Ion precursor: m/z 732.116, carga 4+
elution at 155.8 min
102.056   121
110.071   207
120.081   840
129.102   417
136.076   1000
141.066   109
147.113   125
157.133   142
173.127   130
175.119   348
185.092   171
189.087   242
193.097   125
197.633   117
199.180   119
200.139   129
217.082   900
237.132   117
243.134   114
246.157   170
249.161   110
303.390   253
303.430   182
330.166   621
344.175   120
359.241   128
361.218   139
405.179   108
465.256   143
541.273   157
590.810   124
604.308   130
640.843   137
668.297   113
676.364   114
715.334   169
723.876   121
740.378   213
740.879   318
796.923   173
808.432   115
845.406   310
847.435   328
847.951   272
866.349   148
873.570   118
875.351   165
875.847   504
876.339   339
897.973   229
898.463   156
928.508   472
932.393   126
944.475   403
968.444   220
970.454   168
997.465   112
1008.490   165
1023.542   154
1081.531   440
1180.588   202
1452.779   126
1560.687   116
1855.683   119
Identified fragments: 175.12 (y1 +R), 246.16 (y2 +A), 359.24 (y3 +L), 845.41 (y7), 944.48 (y8 +V), 1081.53 (y9 +H), 541.27 (y9^2+), 1180.59 (y10 +V), 590.81 (y10^2+), 740.38 (y13^2+ +EAV), 796.92 (y14^2+ +L), 847.44 (y15^2+ +T), 897.97 (y16^2+ +T), 668.30 (b5), 968.44 (b9), 715.33 (b13-NH3^2+), 102.06 (immonium E), 110.07 (immonium H), 120.08 (immonium F), 136.08 (immonium Y), 740.88 (y13^2+ iso1)
Call: YKDNFTAAGYTTLEAVVHVNQEDLAR
How sure: firm
Other contenders: none
PTMs: none | Formula: C129H197N35O43 | Explained intensity: 42% | Bonds covered: 13 of 25 | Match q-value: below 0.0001 | Protein match: Ephrin type-A receptor 4 (EPHA4, P54764) | Protein positions: 928-953 | Protein's organism: Homo sapiens

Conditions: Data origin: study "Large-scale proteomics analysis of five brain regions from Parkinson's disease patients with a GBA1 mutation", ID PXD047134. Organism: Homo sapiens. Peptides were generated by digestion with trypsin. The instrument in this experiment was Q Exactive HF; ions were fragmented by HCD.